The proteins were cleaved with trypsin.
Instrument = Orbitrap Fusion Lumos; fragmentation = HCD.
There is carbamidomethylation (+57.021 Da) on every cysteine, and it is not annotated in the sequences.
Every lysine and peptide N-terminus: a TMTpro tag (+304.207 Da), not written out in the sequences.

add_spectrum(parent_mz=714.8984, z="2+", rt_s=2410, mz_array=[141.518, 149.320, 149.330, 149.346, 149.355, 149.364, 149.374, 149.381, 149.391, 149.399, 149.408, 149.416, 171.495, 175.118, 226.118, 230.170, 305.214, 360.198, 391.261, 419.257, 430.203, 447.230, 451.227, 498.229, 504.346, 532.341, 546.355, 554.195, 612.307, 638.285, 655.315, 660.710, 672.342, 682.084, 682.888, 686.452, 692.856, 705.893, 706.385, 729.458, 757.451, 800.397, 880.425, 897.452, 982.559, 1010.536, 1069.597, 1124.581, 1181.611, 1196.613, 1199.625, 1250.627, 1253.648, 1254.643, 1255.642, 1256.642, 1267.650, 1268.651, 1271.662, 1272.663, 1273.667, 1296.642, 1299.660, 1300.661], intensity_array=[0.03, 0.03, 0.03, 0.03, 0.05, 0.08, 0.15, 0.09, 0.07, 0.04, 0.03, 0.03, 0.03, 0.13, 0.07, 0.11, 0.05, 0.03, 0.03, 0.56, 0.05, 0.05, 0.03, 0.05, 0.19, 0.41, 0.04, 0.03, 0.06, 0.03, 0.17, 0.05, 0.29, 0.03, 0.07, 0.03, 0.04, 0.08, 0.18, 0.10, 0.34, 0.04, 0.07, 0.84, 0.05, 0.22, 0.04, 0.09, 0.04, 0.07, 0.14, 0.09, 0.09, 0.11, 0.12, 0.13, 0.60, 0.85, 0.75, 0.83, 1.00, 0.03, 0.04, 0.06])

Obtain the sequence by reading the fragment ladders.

Precursor: m/z 714.8984; charge: 2+; neutral mass: 1427.782 Da.

y series, read from the C-terminus, starting from water plus a proton (19.018):
y1 175.118: +156.100 = R
y3 360.198: +185.080 = possibly A + N, or G + Q
y4 447.230: +87.032 = S
y6 672.342: +225.112 = possibly P + Q
y7 800.397: +128.055 = Q
y8 897.452: +97.055 = P
y9 1010.536: +113.084 = L/I
What is left from the last y ion to MH+: 418.25 = N with the terminal +304.21

b series, reading in from the N-terminus, initial value a proton (1.007):
b1 419.257: +418.250 = N with the terminal +304.21
b2 532.341: +113.084 = L/I
b4 757.451: +225.110 = possibly P + Q
b6 982.559: +225.108 = possibly P + Q
b7 1069.597: +87.038 = S
The whole peptide (MH+ - H2O) lies 341.18 above the last b ion, matching an open gap

What the steps support is NLPQ[225.108 Da]S[185.080 Da]R; they leave the rest open. Each L may be isoleucine.

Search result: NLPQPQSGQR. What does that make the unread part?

The gap of 225.108 is PQ, calculated 225.111.
The gap of 185.080 is GQ, calculated 185.080.
Total: 1427.781 Da calculated, 1427.782 Da from the precursor.

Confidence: 99%
Ions assigned: 175.12 is y1, 305.21 is intact tag, 360.20 is y3, 391.26 is a1, 419.26 is b1, 430.20 is y4-NH3, 447.23 is y4, 451.23 is int(PQPQ), 498.23 is int(PQSGQ), 504.35 is a2, 532.34 is b2, 655.32 is y6-NH3, 672.34 is y6, 705.89 is parent-H2O²⁺, 706.39 is parent-NH3²⁺, 729.46 is a4, 757.45 is b4, 800.40 is y7, 880.43 is y8-NH3, 897.45 is y8, 982.56 is b6, 1010.54 is y9, 1069.60 is b7